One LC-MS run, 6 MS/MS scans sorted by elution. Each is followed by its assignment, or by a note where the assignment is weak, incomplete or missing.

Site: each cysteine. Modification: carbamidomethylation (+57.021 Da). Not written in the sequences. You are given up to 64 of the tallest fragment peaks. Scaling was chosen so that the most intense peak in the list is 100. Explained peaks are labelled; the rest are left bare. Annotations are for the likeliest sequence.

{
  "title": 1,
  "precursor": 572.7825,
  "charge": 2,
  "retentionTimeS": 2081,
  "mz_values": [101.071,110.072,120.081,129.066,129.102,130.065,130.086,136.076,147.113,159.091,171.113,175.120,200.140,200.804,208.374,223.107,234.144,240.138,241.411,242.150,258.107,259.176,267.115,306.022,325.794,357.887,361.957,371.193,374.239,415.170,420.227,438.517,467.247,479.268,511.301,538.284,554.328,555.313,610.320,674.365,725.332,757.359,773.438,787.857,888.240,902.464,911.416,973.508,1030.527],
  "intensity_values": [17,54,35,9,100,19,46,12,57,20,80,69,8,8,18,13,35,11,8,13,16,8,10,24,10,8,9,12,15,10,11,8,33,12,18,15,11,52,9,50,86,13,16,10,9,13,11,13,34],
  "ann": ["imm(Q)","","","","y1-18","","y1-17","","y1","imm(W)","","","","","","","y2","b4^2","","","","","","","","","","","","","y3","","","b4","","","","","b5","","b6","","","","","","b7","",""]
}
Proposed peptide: [Delta:H(2)C(2)]-RAPQMDWSK - 75%

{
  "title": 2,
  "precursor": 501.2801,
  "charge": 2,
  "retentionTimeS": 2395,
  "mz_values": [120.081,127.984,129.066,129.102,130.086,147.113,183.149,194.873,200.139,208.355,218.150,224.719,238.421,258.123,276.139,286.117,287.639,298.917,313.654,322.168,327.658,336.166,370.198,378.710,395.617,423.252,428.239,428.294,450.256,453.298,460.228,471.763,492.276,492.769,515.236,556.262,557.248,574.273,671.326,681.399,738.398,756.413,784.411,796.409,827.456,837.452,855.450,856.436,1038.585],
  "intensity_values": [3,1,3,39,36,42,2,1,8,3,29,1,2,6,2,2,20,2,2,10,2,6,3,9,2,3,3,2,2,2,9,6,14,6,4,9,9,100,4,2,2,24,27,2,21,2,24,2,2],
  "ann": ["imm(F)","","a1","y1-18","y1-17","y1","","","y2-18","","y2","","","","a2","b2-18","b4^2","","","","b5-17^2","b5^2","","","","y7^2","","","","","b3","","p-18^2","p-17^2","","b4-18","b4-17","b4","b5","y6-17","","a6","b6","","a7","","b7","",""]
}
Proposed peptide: [Acetyl]-NFRNPLAK - 90%
PTMs: acetylation on the N-terminus; Monoisotopic mass: 1000.5454 Da; Intensity explained: 86%; Bonds covered: 6 of 7; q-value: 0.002; From protein: Alpha-enolase (ENO1, P06733)

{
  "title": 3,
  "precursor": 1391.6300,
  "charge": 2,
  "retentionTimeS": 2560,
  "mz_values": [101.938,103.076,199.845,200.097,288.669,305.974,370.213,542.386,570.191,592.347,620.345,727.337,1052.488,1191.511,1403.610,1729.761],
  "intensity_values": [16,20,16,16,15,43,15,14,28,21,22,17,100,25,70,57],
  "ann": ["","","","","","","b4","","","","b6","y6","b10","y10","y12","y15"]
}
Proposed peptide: AVAQLHGMEDPTQPDYEATSQSYSR picked at isotope +1 - 90%
PTMs: none; Monoisotopic mass: 2780.2348 Da; Intensity explained: 62%; Bonds covered: 6 of 24; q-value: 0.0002; From protein: Hydroxyproline dehydrogenase (PRODH2, Q9UF12)

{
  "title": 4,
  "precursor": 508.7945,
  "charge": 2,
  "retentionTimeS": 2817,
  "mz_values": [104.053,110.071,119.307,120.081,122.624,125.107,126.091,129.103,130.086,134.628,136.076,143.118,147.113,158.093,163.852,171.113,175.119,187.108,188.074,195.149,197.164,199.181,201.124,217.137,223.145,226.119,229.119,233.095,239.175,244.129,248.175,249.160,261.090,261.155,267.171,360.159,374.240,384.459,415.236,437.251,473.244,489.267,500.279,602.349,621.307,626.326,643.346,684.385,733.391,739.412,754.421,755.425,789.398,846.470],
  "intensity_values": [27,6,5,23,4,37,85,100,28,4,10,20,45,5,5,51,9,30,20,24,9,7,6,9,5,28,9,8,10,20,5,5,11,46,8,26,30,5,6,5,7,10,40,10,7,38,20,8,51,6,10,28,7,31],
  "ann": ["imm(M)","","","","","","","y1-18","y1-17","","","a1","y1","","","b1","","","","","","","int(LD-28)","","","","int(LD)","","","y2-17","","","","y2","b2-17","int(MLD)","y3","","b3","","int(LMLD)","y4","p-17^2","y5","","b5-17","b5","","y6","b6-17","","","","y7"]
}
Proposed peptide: [Acetyl]-KLMLDLNK - 90%
PTMs: acetylation on the N-terminus; Monoisotopic mass: 1015.5736 Da; Intensity explained: 59%; Bonds covered: 7 of 7; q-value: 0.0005; From protein: Trifunctional enzyme subunit beta, mitochondrial (HADHB, P55084)

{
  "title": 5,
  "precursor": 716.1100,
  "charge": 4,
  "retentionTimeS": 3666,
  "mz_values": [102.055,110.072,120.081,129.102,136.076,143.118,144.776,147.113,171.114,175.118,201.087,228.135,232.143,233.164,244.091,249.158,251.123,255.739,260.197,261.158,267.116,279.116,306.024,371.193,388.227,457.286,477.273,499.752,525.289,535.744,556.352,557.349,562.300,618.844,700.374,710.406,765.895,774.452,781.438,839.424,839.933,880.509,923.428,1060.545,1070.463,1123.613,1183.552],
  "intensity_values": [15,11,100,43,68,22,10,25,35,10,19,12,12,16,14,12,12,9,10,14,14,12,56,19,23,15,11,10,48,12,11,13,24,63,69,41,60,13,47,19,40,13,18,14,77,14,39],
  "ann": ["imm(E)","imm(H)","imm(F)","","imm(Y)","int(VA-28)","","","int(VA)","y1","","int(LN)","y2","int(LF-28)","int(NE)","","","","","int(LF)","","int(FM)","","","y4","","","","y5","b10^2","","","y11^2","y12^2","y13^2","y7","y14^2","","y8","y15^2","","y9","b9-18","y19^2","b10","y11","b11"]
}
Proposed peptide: DGTTHQTSLELFMYLNEVAGKHGVGR picked at isotope +1 - 99%
PTMs: none; Monoisotopic mass: 2859.3974 Da; Intensity explained: 73%; Bonds covered: 14 of 25; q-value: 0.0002; From protein: Argininosuccinate synthase (ASS1, P00966)

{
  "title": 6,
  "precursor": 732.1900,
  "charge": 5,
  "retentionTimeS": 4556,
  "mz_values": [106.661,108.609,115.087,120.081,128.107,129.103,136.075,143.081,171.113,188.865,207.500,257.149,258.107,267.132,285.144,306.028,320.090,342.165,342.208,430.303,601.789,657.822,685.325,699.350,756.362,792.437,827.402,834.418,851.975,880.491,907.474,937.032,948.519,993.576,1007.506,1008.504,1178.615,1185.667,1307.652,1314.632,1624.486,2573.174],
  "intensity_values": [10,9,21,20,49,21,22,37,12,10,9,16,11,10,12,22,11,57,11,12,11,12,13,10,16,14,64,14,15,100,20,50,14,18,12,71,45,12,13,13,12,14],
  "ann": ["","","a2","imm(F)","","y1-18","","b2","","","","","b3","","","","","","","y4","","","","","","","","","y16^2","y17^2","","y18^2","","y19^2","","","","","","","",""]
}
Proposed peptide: AADPTFVMGHAMATGLVLIGTGSSVKLDKELDLAVK picked at isotope +1 - 60%

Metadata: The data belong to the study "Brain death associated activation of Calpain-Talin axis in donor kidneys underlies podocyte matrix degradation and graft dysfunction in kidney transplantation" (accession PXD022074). Derived from Homo sapiens. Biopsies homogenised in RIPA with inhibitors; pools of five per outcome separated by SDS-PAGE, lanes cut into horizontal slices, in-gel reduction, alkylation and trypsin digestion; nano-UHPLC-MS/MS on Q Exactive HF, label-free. Recorded for this sample: run type: fraction series; material: kidney cortex biopsy, pooled; fraction: gel slice 14. Proteolytic enzyme: trypsin. MS/MS acquired on Q Exactive HF.